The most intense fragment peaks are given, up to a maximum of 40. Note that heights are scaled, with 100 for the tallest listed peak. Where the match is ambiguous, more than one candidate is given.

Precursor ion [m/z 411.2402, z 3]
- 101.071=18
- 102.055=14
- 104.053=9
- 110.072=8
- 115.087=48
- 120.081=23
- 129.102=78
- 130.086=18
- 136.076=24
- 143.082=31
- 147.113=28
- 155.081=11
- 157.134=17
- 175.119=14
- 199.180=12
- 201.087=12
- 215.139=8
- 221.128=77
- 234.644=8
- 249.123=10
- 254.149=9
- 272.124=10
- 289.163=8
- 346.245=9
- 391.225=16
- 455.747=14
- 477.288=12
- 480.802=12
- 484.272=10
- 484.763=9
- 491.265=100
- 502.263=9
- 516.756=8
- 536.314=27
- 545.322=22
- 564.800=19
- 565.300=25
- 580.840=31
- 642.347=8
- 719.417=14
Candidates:
#1 AAELKEIMAKK (very high, 99%)
Modifications: none; Elemental formula: C54H98N14O16S; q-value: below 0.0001; Observed mass: 1230.699 Da
Annotation:
m/z 129.102: y1-H2O
m/z 115.087: a2
m/z 143.082: b2
m/z 580.840: y10 2+
m/z 147.113: y1
m/z 536.314: y9-H2O 2+
m/z 545.322: y9 2+
m/z 130.086: y1-NH3
m/z 719.417: y6
m/z 102.055: Imm-E
m/z 480.802: y8 2+
m/z 477.288: y4
m/z 272.124: b3
m/z 346.245: y3
m/z 104.053: Imm-M
m/z 642.347: b6

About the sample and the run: Digestion of the proteins employed trypsin. Data were collected with HCD fragmentation on Orbitrap Exploris 480.